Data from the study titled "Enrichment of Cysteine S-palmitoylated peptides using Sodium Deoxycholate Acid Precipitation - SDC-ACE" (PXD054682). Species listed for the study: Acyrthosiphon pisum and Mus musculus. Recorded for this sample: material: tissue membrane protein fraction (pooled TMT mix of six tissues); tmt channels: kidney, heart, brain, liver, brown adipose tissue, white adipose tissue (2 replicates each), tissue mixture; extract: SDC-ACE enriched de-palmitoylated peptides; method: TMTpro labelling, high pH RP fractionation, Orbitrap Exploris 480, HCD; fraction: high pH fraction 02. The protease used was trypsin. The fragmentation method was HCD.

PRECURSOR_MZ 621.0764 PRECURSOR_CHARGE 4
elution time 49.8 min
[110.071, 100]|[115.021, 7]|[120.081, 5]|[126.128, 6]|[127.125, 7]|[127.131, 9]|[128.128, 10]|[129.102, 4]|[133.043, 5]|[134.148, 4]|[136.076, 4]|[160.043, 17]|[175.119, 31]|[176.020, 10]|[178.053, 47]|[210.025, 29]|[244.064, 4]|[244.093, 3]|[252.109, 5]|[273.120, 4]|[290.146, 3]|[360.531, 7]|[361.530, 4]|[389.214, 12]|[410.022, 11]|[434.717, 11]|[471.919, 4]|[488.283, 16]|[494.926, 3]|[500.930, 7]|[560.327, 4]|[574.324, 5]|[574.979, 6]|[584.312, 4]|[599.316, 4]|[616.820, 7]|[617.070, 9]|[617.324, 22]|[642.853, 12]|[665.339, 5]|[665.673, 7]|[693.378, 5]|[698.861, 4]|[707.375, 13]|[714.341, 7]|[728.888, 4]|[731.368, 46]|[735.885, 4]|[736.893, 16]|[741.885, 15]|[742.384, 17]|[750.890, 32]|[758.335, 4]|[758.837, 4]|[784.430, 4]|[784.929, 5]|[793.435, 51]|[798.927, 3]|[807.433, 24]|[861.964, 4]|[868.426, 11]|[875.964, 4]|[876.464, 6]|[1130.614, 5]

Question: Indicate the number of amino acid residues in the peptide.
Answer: Number of residues: 20.

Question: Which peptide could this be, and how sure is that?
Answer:
* C(cam)TTVRRLFLHESIHNEVVDR [0.99]

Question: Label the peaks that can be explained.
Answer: {"110.071": "Imm-H", "120.081": "Imm-F", "133.043": "a1", "175.119": "y1", "244.093": "int(NE)", "252.109": "int(HN)", "273.120": "y2-17", "290.146": "y2", "389.214": "y3", "434.717": "y7^2+", "471.919": "b11^3+", "488.283": "y4", "500.930": "b12^3+", "574.324": "b9^2+", "584.312": "b14^3+", "599.316": "y5-18", "616.820": "parent-17^4+", "617.070": "parent-17^4+ isotope", "617.324": "y5", "642.853": "b10^2+", "665.339": "b16^3+", "665.673": "b16^3+ isotope", "698.861": "b11-17^2+", "707.375": "b11^2+", "714.341": "y6-17", "731.368": "y6", "741.885": "b12-18^2+", "742.384": "b12-17^2+", "750.890": "b12^2+", "798.927": "b13-17^2+", "807.433": "b13^2+", "868.426": "y7", "875.964": "b14^2+", "876.464": "b14^2+ isotope", "1130.614": "b9-17"}

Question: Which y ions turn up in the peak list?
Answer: y1, y2, y3, y4, y5, y6 and y7.

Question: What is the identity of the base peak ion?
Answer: The ion at m/z 110.071 is Imm-H, corresponding to the immonium ion of histidine.

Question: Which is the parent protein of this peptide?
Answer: Alpha-aminoadipic semialdehyde dehydrogenase (Aldh7a1, Q9DBF1, Mus musculus), residues 330 to 349.

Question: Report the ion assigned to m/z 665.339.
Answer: The ion b16^3+ gives the peak at m/z 665.339; it corresponds to the first 16 residues (CTTVRRLFLHESIHNE), charge 3+.